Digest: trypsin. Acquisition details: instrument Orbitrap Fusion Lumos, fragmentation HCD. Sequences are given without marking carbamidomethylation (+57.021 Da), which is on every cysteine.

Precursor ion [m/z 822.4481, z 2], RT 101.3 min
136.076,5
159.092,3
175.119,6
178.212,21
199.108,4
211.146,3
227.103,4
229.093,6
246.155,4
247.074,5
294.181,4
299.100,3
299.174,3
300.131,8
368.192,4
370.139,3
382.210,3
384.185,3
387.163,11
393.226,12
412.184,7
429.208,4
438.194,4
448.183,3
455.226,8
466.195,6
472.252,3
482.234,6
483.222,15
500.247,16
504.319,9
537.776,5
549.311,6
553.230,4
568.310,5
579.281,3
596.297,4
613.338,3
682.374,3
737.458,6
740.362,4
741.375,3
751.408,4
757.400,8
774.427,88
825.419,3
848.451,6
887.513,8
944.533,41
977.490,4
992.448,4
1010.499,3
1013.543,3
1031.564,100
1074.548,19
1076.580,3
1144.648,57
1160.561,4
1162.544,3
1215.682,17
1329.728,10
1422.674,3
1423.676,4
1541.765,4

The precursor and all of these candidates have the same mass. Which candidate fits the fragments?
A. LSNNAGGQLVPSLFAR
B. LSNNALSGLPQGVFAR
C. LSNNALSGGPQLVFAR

LSNNALSGLPQGVFAR, choice B.

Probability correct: 99%
Marked peaks: 175.119 -> y1, 246.155 -> y2, 393.226 -> y3, 549.311 -> y5, 774.427 -> y7, 887.513 -> y8, 944.533 -> y9, 1031.564 -> y10, 1144.648 -> y11, 1215.682 -> y12, 1329.728 -> y13, 429.208 -> b4, 500.247 -> b5, 613.338 -> b6, 757.400 -> y7-NH3, 1013.543 -> y10-H2O, 412.184 -> b4-NH3, 482.234 -> b5-H2O, 483.222 -> b5-NH3, 596.297 -> b6-NH3, 740.362 -> b8-NH3, 472.252 -> a5, 211.146 -> int. LP, 229.093 -> int. NN, 299.174 -> int. NAL, 300.131 -> int. NNA, 382.210 -> int. PQGV, 387.163 -> int. SNNA
Another precursor seems to contribute: MDYPKQTQVSVLPEGGETPLFK (3+, m/z 822.09): 247.074 -> b2, 294.181 -> y2, 504.319 -> y4, 848.451 -> y8, 977.490 -> y9, 992.448 -> b8, 1074.548 -> y10